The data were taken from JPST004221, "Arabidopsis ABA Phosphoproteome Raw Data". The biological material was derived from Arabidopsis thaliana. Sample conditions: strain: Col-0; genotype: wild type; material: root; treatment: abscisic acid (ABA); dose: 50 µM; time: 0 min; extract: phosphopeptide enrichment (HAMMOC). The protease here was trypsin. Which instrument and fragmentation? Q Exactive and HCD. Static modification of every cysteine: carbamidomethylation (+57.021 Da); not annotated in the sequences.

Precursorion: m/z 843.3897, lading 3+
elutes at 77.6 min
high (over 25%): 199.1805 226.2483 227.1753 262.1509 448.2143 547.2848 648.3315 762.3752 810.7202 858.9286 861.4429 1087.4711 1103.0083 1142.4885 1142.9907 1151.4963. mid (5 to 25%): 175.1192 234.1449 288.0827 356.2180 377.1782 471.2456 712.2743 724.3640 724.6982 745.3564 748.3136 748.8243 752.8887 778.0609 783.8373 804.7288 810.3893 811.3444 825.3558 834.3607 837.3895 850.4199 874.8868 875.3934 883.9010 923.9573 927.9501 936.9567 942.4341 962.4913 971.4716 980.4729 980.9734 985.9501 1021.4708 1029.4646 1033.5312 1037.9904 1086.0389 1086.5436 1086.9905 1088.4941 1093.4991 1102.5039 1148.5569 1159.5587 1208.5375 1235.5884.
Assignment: LLEDSSS(+79.97)PDRLSDATVNTVADSR
Certainty: 0.95
PTMs: phosphorylation on S7
Molecular formula: C99H167N30O45P
Theoretical neutral mass: 2527.1439 Da
Precursor mass error: +1.3 ppm
Share of listed intensity explained: 73%
Cleavages seen: 19 of 22
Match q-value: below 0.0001
Precursor neutral mass: 2527.147 Da
Order taken from the database: P8-D9, R10-L11
Annotation: 175.1192 is y1, 199.1805 is a2, 227.1753 is b2, 262.1509 is y2, 356.2180 is b3, 377.1782 is y3, 448.2143 is y4, 471.2456 is b4, 547.2848 is y5, 648.3315 is y6, 748.3136 is b13++, 752.8887 is y14++, 762.3752 is y7, 783.8373 is b14++, 825.3558 is b15-H2O++, 834.3607 is b15++, 837.3895 is precursor-H2O+++, 850.4199 is y16-NH3++, 858.9286 is y16++, 861.4429 is y8, 874.8868 is b16-H2O++, 875.3934 is b16-H2O++ M+1, 883.9010 is b16++, 936.9567 is y18-H3PO4++, 942.4341 is y17++, 962.4913 is y9, 980.4729 is y19-H3PO4++, 980.9734 is y19-H3PO4++ M+1, 985.9501 is y18++, 1029.4646 is y19++, 1033.5312 is y10, 1037.9904 is y20-H3PO4++, 1102.5039 is y21-H3PO4++, 1103.0083 is y21-H3PO4++ M+1, 1142.4885 is y21-H2O++, 1142.9907 is y21-NH3++, 1148.5569 is y11, 1151.4963 is y21++, 1235.5884 is y12